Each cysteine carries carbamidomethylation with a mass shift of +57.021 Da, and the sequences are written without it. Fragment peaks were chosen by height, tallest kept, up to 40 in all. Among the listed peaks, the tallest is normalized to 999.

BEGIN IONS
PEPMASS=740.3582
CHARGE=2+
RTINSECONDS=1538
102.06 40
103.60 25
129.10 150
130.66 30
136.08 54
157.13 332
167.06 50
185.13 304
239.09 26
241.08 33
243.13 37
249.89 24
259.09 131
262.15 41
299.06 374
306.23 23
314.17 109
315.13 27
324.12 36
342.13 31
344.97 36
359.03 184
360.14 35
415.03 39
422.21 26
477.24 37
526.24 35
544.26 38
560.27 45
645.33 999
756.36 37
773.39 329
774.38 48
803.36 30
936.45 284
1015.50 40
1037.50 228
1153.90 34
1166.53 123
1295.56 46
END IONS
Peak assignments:
  262.15 y2
  477.24 y4
  645.33 y6
  773.39 y7
  936.45 y8
  1037.50 y9
  1166.53 y10
  185.13 b2
  314.17 b3
  544.26 b5
  756.36 y7-NH3
  157.13 a2
  241.08 internal-EE-H2O
  243.13 internal-LE
  259.09 internal-EE
  102.06 immonium E
  136.08 immonium Y
Candidates, best first:
1) ALEETYQPASQSR - 0.99
Monoisotopic mass: 1478.7001 Da
Error: +1.2 ppm
Cleavages seen: 8 of 12
Taxon: Toxoplasma gondii
Neutral mass: 1478.702 Da
Stretches of unproven order: A1-L2, P8-A9, S10-Q11, S12-R13

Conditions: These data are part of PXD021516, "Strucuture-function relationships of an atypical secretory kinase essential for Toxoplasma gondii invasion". The sample originates from Toxoplasma gondii GT1. Toxoplasma gondii tachyzoites with the rhoptry kinase RON13 knocked down were compared with parental parasites. RON4 was immunoprecipitated and analysed by mass spectrometry to study the RON complex. The study aims to show how RON13 affects phosphorylation and invasion. The proteins underwent trypsin digestion. Mass spectrometer: Q Exactive Plus.